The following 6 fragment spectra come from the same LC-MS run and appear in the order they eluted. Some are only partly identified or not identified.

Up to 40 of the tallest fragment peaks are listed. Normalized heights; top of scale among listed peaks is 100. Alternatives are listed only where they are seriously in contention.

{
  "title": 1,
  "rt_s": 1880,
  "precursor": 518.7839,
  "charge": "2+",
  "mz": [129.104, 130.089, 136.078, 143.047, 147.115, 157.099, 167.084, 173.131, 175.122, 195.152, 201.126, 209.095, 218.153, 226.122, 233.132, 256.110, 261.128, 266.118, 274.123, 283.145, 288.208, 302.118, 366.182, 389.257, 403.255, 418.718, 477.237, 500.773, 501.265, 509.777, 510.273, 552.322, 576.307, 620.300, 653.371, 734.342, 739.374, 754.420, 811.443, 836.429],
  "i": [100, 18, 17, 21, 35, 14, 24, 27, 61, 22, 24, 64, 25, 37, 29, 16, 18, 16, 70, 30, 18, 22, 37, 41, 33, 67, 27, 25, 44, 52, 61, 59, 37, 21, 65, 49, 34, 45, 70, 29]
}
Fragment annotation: 175.122 y1, 288.208 y2, 389.257 y3, 552.322 y4, 653.371 y5, 754.420 y6, 811.443 y7, 226.122 b2, 283.145 b3, 209.095 b2-NH3, 266.118 b3-NH3, 366.182 b4-H2O, 509.777 p-H2O++, 510.273 p-NH3++, 136.078 Y immonium
Candidate: KN(-nh3)GTTYTLR
Certainty: 55%
Alternatives: KN(-nh3)GTTYTIR (prob. 10%)

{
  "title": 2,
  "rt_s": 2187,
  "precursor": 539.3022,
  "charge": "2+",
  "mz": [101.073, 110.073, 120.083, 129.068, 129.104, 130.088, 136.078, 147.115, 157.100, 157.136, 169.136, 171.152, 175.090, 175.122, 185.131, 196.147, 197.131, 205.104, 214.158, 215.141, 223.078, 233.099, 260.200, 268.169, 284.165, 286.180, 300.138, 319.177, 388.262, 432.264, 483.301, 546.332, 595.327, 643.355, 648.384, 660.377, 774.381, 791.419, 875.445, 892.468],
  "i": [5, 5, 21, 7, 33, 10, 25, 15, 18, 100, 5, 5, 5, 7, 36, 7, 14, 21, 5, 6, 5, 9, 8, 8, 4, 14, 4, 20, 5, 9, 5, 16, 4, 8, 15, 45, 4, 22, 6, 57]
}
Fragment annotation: 147.115 y1, 260.200 y2, 388.262 y3, 546.332 y5, 660.377 y6, 791.419 y7, 892.468 y8, 185.131 b2, 286.180 b3, 129.104 y1-H2O, 130.088 y1-NH3, 643.355 y6-NH3, 875.445 y8-NH3, 268.169 b3-H2O, 157.136 a2, 197.131 internal IT-H2O, 205.104 internal TM-CO, 215.141 internal IT, 233.099 internal TM, 101.073 Q immonium
Candidate: AITMNGTQLK isolated at M+1
Certainty: 99%
Mods: none
Molecular formula: C45H81N13O15S
Calculated monoisotopic mass: 1075.5696 Da
Order taken from the database: A1-I2, G6-T7

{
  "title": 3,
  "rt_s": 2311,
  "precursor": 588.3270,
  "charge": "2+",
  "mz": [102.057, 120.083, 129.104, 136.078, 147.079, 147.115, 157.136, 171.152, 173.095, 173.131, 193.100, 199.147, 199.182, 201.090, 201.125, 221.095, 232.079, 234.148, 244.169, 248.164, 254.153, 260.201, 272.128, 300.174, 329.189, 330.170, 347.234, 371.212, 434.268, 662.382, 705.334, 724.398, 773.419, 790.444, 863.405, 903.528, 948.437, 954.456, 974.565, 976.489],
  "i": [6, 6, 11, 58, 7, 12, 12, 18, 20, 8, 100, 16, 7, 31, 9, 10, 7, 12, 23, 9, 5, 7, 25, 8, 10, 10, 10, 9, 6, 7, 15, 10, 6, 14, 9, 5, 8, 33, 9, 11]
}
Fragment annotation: 147.115 y1, 234.148 y2, 434.268 y4, 662.382 y6, 790.444 y7, 903.528 y8, 974.565 y9, 201.090 b2, 272.128 b3, 129.104 y1-H2O, 773.419 y7-NH3, 173.095 a2, 330.170 internal DIT, 102.057 E immonium
Candidate: AEAIQDITVSK isolated at M+1
Certainty: 99%
Mods: none
Molecular formula: C50H87N13O19
Calculated monoisotopic mass: 1173.6241 Da
Order taken from the database: A1-E2, D6-I7, T8-V9

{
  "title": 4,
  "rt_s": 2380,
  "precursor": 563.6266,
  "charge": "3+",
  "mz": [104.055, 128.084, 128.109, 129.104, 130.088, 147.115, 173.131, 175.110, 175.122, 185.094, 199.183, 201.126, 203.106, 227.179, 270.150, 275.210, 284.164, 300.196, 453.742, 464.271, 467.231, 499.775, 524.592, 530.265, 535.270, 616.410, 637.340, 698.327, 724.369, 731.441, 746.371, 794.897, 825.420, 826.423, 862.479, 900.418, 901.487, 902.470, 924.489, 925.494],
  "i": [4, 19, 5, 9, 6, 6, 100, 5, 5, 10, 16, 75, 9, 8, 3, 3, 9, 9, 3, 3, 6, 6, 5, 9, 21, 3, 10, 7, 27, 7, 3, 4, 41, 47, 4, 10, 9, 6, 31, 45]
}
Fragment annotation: 147.115 y1, 275.210 y2, 616.410 y5, 731.441 y6, 862.479 y7, 746.371 y13++, 794.897 y14++, 530.265 y14+++, 129.104 y1-H2O, 130.088 y1-NH3, 300.196 y5-NH3++, 104.055 M immonium
Candidate: VPNDSQANMDDILKK isolated at M+1
Certainty: 90%
Mods: none
Molecular formula: C70H118N20O26S
Calculated monoisotopic mass: 1686.8247 Da
Order taken from the database: N3-N8, D11-L13

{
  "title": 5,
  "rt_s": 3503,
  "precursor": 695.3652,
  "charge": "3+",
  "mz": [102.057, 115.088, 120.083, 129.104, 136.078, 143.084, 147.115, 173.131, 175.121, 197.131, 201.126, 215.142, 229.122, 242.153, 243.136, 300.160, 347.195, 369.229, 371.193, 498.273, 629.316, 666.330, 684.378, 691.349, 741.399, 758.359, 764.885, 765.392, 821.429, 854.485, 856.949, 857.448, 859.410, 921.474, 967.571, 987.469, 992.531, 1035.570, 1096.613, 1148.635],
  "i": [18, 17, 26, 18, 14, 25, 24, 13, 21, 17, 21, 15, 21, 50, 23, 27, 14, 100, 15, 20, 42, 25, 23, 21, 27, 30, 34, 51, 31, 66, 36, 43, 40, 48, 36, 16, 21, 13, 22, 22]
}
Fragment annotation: 175.121 y1, 369.229 y3, 498.273 y4, 629.316 y5, 758.359 y6, 859.410 y7, 987.469 y8, 684.378 b6, 741.399 b7, 854.485 b8, 967.571 b9, 1096.613 b10, 691.349 y12-H2O++, 215.142 internal LE-CO, 243.136 internal LE, 102.057 E immonium
Candidate: DADRIIGLLEQTEMEPPR isolated at M+1
Certainty: 99%
Mods: none
Molecular formula: C88H147N25O31S
Calculated monoisotopic mass: 2082.0416 Da
Order taken from the database: D1-I6

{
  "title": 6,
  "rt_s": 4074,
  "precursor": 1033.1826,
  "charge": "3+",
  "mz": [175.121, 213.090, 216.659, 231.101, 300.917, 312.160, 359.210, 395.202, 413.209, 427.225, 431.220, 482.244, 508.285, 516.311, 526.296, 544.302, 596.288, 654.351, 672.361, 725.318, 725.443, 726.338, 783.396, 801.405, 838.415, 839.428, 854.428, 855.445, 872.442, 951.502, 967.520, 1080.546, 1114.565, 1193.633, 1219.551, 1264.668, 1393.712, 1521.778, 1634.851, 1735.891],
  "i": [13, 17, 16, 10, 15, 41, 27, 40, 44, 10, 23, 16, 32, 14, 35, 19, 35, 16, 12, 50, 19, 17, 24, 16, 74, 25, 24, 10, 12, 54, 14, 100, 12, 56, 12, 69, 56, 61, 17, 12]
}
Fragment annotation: no assignments
Candidate: no reliable match

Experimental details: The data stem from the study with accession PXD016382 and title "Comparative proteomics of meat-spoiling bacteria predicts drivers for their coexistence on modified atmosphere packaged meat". Experimental condition: material: bacterial cells; medium: meat simulation medium; time: exponential growth phase. Enzyme used for proteolysis: trypsin. Instrument used: Q Exactive HF-X. Fragmentation used: HCD.